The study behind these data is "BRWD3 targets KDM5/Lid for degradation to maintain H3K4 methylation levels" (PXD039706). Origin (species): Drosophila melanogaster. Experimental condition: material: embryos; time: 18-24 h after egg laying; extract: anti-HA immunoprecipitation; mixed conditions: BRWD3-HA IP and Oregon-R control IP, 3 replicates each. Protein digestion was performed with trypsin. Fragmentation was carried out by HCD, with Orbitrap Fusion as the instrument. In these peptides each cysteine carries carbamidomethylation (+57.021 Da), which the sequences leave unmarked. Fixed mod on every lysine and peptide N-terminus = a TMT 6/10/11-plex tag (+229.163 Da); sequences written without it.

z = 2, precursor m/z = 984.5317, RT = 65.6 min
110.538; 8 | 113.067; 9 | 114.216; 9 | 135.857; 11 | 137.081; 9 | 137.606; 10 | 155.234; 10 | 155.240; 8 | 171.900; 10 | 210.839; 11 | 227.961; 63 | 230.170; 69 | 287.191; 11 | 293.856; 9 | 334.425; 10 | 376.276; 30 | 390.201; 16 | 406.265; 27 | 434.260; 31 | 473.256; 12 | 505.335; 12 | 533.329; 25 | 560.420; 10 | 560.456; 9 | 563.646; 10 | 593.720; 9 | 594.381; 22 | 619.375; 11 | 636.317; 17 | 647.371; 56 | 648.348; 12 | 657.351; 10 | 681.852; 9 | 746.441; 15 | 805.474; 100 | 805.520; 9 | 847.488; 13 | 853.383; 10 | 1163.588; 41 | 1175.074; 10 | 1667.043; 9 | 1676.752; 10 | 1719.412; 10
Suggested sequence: GFVNVTSNDPNAFK
Estimated probability: 99%
Calculated mass: 1967.0518 Da; Error: -1.5 ppm; Bonds covered: 9 of 13; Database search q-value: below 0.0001; From protein: 26-29kD-proteinase (CtsK1, Q9V3U6); Residues the ladder does not order: S7-D9, P10-N11, A12-F13
Ions assigned: 230.170 (cleaved tag), 287.191 (b1), 376.276 (y1), 406.265 (a2), 434.260 (b2), 505.335 (a3), 533.329 (b3), 594.381 (y3), 619.375 (a4), 647.371 (b4), 746.441 (b5), 805.474 (y5), 847.488 (b6), 1163.588 (b9)